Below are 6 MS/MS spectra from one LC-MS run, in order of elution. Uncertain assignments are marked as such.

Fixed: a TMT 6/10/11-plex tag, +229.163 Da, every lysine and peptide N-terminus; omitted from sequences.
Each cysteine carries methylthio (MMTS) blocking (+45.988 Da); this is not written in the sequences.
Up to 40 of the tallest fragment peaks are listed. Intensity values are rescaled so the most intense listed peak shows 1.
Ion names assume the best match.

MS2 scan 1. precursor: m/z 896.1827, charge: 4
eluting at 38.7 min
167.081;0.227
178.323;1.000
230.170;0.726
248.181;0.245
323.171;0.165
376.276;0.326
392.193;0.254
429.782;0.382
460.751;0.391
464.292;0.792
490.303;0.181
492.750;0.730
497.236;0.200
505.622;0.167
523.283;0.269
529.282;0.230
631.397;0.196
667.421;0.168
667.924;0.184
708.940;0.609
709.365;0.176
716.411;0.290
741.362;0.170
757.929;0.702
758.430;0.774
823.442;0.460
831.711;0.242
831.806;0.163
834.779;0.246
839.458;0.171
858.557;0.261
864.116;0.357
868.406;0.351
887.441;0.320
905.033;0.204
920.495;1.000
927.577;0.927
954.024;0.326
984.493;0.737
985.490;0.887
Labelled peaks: y8 887.441 | y9 984.493 | y9++ 492.750 | b3 858.557 | b3++ 429.782 | b8++ 716.411 | y8-CH4SO 823.442 | y9-CH4SO 920.495 | y9-CH4SO++ 460.751 | b4-H3PO4 927.577 | b4-H3PO4++ 464.292 | b8-H3PO4++ 667.421 | b9-H3PO4++ 757.929 | internal-PPQ 323.171 | internal-PPSSQ 497.236 | cleaved tag 230.170 | b8-H3PO4++ isotope 667.924 | b9-H3PO4++ isotope 758.430 | y9 isotope 985.490
Best hit: RKDS(ph)PPLVT(ph)PPQS(ph)PPSSQPPAM(ox)TQAPR (45%) / RKDS(ph)PPLVT(ph)PPQSPPS(ph)SQPPAM(ox)TQAPR (5%) / RKDS(ph)PPLVT(ph)PPQSPPSS(ph)QPPAM(ox)TQAPR (5%)
Localization is not certain.

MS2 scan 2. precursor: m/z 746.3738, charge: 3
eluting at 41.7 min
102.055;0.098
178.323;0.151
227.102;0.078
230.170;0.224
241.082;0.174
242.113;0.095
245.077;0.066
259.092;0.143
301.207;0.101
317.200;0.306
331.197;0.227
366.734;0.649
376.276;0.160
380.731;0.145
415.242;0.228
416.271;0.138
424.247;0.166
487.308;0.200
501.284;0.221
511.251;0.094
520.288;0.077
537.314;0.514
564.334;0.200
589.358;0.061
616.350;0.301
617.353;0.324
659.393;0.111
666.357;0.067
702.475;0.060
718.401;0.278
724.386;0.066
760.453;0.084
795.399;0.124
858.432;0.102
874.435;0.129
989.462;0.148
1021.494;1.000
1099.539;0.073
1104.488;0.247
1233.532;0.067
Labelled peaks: y5 537.314 | y6 666.357 | y7 795.399 | y9 1021.494 | y9++ 511.251 | b1 301.207 | b6 858.432 | y5-NH3 520.288 | b4-H3PO4 564.334 | b6-H3PO4 760.453 | b9-H2O 1099.539 | imm. E 102.055 | cleaved tag 230.170
Best hit: APPS(ph)PVSATVPEEEPPAPR (90%)
Formula: C93[13C]4H155N23[15N]O34P
Theoretical neutral mass: 2236.0980 Da
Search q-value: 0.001

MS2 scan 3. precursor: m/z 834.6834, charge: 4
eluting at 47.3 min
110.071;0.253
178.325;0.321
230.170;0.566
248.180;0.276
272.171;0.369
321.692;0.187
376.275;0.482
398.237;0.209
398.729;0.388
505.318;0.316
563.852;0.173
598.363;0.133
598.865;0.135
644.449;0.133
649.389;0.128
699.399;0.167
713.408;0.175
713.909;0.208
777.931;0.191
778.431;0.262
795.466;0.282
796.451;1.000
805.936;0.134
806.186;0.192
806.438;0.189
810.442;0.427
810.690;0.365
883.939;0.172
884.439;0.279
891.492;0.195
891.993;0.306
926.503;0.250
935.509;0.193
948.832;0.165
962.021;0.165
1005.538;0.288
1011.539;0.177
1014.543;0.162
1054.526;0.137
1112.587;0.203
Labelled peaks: y1 376.275 | y2 505.318 | y3++ 321.692 | y4 699.399 | y5 796.451 | y5++ 398.729 | y7 1011.539 | y8 1112.587 | b2 644.449 | b7++ 563.852 | b12++ 883.939 | b8-H3PO4++ 598.363 | b10-H3PO4++ 713.408 | b11-H3PO4++ 777.931 | b13-H3PO4++ 891.492 | b16-NH3++ 1054.526 | imm. H 110.071 | cleaved tag 230.170 | b8-H3PO4++ isotope 598.865 | b10-H3PO4++ isotope 713.909 | b11-H3PO4++ isotope 778.431 | b12++ isotope 884.439 | b13-H3PO4++ isotope 891.993
Best hit: GKPSQGLS(ph)TEENLSASVTSQPGHQ(deam)K (90%)
Formula: C130[13C]12H235N35[15N]3O51P
Theoretical neutral mass: 3334.7015 Da

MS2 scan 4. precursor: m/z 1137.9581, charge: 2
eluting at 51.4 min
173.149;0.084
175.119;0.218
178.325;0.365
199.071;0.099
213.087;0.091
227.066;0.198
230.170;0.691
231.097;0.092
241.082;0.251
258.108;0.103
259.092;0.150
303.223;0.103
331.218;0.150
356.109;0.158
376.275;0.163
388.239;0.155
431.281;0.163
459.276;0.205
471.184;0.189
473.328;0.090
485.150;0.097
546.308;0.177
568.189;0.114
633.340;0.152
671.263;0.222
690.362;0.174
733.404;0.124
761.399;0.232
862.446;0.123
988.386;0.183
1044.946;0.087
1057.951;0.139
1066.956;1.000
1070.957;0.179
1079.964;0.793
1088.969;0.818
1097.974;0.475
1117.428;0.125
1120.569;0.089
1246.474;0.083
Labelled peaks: y1 175.119 | y3 471.184 | y5 671.263 | y8 988.386 | y9 1117.428 | y10 1246.474 | b1 331.218 | b2 388.239 | b3 459.276 | b4 546.308 | b5 633.340 | b6 690.362 | b7 761.399 | b8 862.446 | a1 303.223 | a3 431.281 | a7 733.404 | p-H3PO4++ 1088.969 | cleaved tag 230.170
Best hit: TGASSGATS(ph)EESTEAEFCR (95%)
Formula: C84[13C]4H141N23[15N]O40PS2
Theoretical neutral mass: 2273.9020 Da
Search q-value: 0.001

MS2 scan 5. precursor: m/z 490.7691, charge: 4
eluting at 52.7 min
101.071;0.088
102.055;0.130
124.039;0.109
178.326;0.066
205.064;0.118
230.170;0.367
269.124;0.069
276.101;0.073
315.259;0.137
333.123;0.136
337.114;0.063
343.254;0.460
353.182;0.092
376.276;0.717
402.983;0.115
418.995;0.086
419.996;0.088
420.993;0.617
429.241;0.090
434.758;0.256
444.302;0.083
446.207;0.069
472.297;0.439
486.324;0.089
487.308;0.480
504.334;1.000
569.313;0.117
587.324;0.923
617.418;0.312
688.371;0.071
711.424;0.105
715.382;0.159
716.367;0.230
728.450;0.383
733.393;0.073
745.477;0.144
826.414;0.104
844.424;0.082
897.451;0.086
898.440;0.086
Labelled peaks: -
Best hit: no confident match

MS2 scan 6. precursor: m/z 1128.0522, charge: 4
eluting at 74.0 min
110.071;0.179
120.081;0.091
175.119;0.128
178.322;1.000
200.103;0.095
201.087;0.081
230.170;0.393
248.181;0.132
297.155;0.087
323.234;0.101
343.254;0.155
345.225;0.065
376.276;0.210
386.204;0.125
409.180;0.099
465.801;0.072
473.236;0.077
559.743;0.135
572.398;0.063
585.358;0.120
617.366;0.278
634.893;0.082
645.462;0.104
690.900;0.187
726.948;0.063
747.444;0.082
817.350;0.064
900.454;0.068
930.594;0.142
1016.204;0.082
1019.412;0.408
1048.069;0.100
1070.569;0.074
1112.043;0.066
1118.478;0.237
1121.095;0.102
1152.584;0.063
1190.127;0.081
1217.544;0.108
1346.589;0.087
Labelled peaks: y1 175.119 | y3 645.462 | y3++ 323.234 | y6 930.594 | y6++ 465.801 | b5 817.350 | b7 1019.412 | b8 1118.478 | b9 1217.544 | b10 1346.589 | imm. H 110.071 | imm. F 120.081 | cleaved tag 230.170
Best hit: DDNNESDVVESLDEIYHTGTFAQIHEM(ox)QDLGDKLR as its M+1 isotope (50%)

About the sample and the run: This sample is of Mus musculus origin. Recorded for this sample: strain: C57BL/6J; material: quadriceps muscle; extract: TiO2 phosphopeptide enrichment (acetyl-lysine flow-through); sex: male; mixed groups: young, aged, aged + Corylin, pooled reference. The digesting enzyme was trypsin. The instrument was Orbitrap Fusion Lumos.